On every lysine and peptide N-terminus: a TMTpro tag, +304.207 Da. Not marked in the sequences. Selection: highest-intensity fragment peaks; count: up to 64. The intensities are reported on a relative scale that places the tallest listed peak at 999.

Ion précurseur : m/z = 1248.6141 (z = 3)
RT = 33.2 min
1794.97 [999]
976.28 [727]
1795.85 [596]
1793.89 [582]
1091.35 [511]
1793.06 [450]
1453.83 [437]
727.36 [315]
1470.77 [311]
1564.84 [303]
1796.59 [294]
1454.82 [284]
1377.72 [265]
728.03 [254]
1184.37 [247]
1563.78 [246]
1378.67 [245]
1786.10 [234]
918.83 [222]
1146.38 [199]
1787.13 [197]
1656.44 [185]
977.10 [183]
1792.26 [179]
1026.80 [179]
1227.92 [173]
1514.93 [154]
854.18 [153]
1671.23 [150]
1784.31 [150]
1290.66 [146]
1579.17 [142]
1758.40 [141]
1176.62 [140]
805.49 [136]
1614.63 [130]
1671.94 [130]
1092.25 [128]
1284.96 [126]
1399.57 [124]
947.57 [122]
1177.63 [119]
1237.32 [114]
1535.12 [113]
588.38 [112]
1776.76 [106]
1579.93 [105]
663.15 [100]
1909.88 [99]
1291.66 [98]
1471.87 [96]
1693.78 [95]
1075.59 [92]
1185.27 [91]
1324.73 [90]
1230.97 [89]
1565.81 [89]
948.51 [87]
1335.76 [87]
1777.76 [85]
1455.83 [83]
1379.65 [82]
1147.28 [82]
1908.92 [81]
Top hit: EIEESKEPGVEDTEWSNTQTEEAIQTR
Certainty: near certain, 99%
Precursor error: -2.7 ppm
Backbone bonds with an ion: 17 of 26
From protein: Serine/threonine-protein kinase VRK1 (VRK1, Q99986)
Protein positions: 361-387
Taxon: Homo sapiens
Measured neutral mass: 3742.820 Da
Fragment matches:
- y5, 588.38
- b6++, 663.15
- b7++, 727.36
- b4, 805.49
- b10++, 854.18
- b11++, 918.83
- y8, 947.57
- y8 iso1, 948.51
- b12++, 976.28
- b13++, 1026.80
- y9, 1075.59
- b14++, 1091.35
- y20++, 1146.38
- y10, 1176.62
- y10 iso1, 1177.63
- b15++, 1184.37
- b16++, 1227.92
- b17++, 1284.96
- y11, 1290.66
- y11 iso1, 1291.66
- b6, 1324.73
- y12, 1377.72
- y12 iso1, 1378.67
- b19++, 1399.57
- b7, 1453.83
- b7 iso1, 1454.82
- y24++, 1535.12
- y13, 1563.78
- b22++, 1579.17
- b23++, 1614.63
- b24++, 1671.23
- y15, 1793.89
- y16, 1908.92
- y16 iso1, 1909.88

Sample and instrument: Sampled organism(s): Homo sapiens. The sample: strain: HEK293T; material: cultured cells; extract: AHA-labelled newly synthesized proteins, streptavidin enrichment. The digestion used trypsin. How were the spectra acquired? On Orbitrap Fusion Lumos, using CID. Fragments were measured at unit resolution, so match them within 0.5 m/z.